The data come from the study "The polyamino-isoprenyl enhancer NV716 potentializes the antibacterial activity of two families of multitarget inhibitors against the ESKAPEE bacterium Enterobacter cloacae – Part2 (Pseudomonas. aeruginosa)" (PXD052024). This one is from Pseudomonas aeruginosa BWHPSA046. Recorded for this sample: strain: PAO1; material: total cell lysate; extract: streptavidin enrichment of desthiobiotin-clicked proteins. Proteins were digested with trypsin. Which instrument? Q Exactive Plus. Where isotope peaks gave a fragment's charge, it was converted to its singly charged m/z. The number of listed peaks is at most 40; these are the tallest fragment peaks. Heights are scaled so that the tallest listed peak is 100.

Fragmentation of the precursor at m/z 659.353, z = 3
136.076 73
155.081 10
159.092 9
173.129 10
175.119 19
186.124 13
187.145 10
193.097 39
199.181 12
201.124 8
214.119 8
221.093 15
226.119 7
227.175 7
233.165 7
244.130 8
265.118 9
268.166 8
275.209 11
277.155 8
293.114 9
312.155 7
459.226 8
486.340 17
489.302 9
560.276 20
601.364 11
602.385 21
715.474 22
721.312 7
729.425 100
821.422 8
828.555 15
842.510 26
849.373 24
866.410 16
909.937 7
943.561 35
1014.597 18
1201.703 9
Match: YEQEK[Carbamyl]QIATLAGDVVLR
Assignment confidence: 90%
Mods: carbamylation on K5 | Calculated mass: 1975.0375 Da | Share of listed intensity explained: 51% | Backbone bonds with an ion: 10 of 16 | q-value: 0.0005 | Source protein: LPS-assembly protein LptD (lptD, Q9I5U2) | Order not fixed by the main ion series: Y1-E2, Q3-K5, A11-G12, V14-L16
Assigned peaks:
imm Y 136.076
y1+ 175.119
a2+ 265.118
b2+ 293.114
y4+ 486.340
y5+ 601.364
b5+ 721.312
y7+ 729.425
y8+ 842.510
b6+ 849.373
y9+ 943.561
y10+ 1014.597